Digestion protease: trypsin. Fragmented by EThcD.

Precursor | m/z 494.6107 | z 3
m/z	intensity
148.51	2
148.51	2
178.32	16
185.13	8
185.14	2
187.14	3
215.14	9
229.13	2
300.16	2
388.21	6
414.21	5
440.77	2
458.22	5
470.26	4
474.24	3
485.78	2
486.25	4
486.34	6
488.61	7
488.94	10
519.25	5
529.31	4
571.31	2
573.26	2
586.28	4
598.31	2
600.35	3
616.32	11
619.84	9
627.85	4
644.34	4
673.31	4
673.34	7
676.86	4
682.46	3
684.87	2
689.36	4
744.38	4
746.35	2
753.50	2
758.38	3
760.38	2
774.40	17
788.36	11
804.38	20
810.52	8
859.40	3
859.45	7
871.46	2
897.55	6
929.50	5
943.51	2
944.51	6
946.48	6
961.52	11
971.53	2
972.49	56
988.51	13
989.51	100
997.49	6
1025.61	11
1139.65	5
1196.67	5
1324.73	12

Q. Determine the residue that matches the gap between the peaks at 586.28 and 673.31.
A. The spacing comes out at 87.03. That corresponds to serine (S), residue mass 87.03.

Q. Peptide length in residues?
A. Number of residues: 14.

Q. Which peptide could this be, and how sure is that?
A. INLKVPAGSQNGQR
Reliability: very strong, 99%
Alternatives: none

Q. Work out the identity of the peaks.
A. 474.24 (y(4)); 746.35 (y(7)); 571.31 (y(11)^2+); 627.85 (y(12)^2+); 684.87 (y(13)^2+); 458.22 (z(4)); 586.28 (z(5)); 673.31 (z(6)); 997.49 (z(10)); 619.84 (z(12)^2+); 676.86 (z(13)^2+); 440.77 (b(9)^2+); 486.34 (c(4)); 682.46 (c(6)); 753.50 (c(7)); 810.52 (c(8)); 897.55 (c(9)); 1025.61 (c(10)); 1139.65 (c(11)); 1196.67 (c(12)); 1324.73 (c(13)); 488.61 (precursor-H2O^3+); 488.94 (precursor-NH3^3+)
Probable co-eluting peptide: IADGLDAASR, charge 2, m/z 494.76; its peaks: 185.13 (b(2)); 300.16 (b(3)); 470.26 (b(5)); 519.25 (y(5)); 689.36 (y(7)); 804.38 (y(8))